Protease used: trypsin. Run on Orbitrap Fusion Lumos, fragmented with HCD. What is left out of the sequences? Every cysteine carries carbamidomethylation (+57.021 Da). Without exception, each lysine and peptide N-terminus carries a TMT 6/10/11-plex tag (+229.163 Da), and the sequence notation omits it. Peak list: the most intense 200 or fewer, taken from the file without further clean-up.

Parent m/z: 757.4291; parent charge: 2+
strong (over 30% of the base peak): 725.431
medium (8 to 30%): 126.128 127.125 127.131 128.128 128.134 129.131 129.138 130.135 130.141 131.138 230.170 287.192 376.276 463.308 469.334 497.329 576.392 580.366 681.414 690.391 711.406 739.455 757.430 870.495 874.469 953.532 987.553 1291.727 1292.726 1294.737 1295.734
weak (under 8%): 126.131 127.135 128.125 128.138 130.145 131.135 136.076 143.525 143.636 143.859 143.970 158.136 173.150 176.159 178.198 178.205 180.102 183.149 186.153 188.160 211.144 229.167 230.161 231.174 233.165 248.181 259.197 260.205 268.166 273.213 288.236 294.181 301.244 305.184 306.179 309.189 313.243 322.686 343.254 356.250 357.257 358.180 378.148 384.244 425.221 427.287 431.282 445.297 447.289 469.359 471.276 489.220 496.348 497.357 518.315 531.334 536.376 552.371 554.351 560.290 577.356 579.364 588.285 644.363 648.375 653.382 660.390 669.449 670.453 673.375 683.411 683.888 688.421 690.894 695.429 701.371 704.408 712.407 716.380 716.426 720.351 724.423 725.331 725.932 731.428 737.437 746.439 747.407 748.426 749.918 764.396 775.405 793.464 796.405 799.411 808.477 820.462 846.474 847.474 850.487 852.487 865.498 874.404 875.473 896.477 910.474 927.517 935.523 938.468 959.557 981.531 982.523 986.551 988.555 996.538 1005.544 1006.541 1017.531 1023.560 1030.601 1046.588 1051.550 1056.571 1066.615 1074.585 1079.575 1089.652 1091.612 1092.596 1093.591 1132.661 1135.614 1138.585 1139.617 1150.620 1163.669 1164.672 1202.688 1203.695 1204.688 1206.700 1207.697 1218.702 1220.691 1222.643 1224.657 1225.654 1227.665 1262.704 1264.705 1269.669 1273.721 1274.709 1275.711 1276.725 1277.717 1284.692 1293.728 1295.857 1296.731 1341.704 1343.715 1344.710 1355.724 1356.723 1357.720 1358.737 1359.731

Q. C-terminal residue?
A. K, lysine.

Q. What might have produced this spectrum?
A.
#1 GPLM(ox)MYISK (confidence 99%)

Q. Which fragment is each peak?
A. p-CH4SO++ at 725.43, reporter at 126.13, tag ion at 230.17, reporter at 130.14, reporter at 128.13, reporter at 130.14, y2 at 463.31, b6-CH4SO at 874.47, reporter at 129.14, reporter at 127.13, reporter at 128.13, y4 at 739.46, a3 at 469.33, b5-CH4SO at 711.41, reporter at 129.13, b4-CH4SO at 580.37, y5 at 870.50, b1 at 287.19, b7-CH4SO at 987.55, p++ at 757.43, reporter at 131.14, y6-CH4SO at 953.53, b3 at 497.33, y3 at 576.39, reporter at 127.13, y1 at 376.28, y8-CH4SO at 1163.67, p-CH4SO++ isotope at 725.93, b8-CH4SO at 1074.59, a1 at 259.20, b4 at 644.36, b6 at 938.47, y7-CH4SO at 1066.62, b2 at 384.24, b5 at 775.41, a2 at 356.25, a6 at 910.47, PLM(ox) internal at 358.18, imm Y at 136.08, b7 at 1051.55, b7-CH4SO isotope at 988.56, a5 at 747.41, y2-H2O at 445.30, y8 at 1227.67, a7 at 1023.56, b6-CH4SO isotope at 875.47, reporter at 127.14, b8 at 1138.59, PLM(ox)M internal at 489.22, reporter at 128.13, p-H2O++ at 748.43, reporter at 131.14, y8-CH4SO isotope at 1164.67, reporter at 126.13, reporter at 128.14, y6 at 1017.53, b5-CH4SO isotope at 712.41, y5-H2O at 852.49, tag ion isotope at 231.17, reporter at 130.15

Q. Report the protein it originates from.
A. Elongation factor 2 (Eef2, P58252), residues 392 to 400.

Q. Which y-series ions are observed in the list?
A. y1, y2, y3, y4, y5, y6 and y8.